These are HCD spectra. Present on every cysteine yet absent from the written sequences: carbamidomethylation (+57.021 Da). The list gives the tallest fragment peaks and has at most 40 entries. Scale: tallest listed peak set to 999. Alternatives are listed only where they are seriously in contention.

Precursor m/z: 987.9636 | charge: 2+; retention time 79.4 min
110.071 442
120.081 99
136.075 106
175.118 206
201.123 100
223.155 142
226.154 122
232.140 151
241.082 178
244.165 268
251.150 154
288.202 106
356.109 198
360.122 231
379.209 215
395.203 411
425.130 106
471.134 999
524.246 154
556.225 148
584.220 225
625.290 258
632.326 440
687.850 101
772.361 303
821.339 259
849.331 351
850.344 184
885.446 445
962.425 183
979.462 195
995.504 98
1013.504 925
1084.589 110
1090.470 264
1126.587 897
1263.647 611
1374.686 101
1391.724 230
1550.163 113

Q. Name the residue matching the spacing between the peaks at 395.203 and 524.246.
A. Between the peaks lies a gap of 129.043, matching glutamate (E), for which the residue mass is 129.043.

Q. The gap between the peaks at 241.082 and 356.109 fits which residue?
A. Observed difference: 115.027. Matching residue: aspartate (D). Residue mass: 115.027.

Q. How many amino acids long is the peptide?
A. 16 residues.

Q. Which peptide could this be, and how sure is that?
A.
1. [-17.0265]-QEDDLQHLQLFTEYGR (99%)

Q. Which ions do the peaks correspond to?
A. 110.071: imm. H; 120.081: imm. F; 136.075: imm. Y; 175.118: y1+; 223.155: internal-HL-CO; 232.140: y2+; 241.082: b2+; 251.150: internal-HL; 356.109: b3+; 379.209: internal-LQH; 395.203: y3+; 471.134: b4+; 524.246: y4+; 556.225: a5+; 584.220: b5+; 625.290: y5+; 632.326: y10++; 772.361: y6+; 821.339: a7+; 849.331: b7+; 885.446: y7+; 962.425: b8+; 1013.504: y8+; 1090.470: b9+; 1126.587: y9+; 1263.647: y10+; 1374.686: y11-NH3+

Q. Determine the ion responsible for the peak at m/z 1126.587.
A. The peak at m/z 1126.587 belongs to y9+, i.e. the last 9 residues (LQLFTEYGR), charge 1+.